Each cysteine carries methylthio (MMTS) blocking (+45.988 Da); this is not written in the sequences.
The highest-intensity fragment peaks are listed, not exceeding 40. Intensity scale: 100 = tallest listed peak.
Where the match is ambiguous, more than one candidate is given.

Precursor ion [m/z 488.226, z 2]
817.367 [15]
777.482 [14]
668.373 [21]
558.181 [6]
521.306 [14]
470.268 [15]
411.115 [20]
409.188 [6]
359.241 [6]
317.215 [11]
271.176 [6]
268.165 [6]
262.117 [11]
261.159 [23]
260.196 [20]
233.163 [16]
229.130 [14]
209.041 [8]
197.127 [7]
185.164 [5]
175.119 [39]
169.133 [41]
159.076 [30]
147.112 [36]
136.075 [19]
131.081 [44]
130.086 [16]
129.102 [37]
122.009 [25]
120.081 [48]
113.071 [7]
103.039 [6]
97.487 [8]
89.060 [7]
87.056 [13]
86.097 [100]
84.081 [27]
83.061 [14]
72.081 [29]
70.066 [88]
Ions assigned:
  147.112 y1 +K
  260.196 y2 +L
  521.306 y4 +NF
  261.159 y4^2
  668.373 y5 +F
  817.367 y6 +C
  409.188 y6^2
  159.076 b2 +AS
  129.102 y1-H2O
  130.086 y1-NH3
  131.081 a2
  262.117 FN internal
  411.115 CFN internal
  558.181 CFNF internal
  84.081 immonium K-NH3
  86.097 immonium L/I
  87.056 immonium N
  120.081 immonium F
First choice: ASCFNFLK
Match confidence: confident, 99%
Modifications: only the fixed ones; Elemental formula: C44H66N10O11S2; Theoretical neutral mass: 974.4354 Da; Backbone bonds with an ion: 5 of 7; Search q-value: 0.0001; From protein: Cell morphogenesis protein PAG1 (TAO3, P40468); Protein's organism: Saccharomyces cerevisiae; Neutral mass: 974.437 Da

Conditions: Taxon: Saccharomyces cerevisiae. The sample: material: whole cell lysate, affinity pulldown eluate; medium: YPD; time: mid-exponential phase. Proteolytic enzyme: trypsin. The peptides were measured on Q Exactive.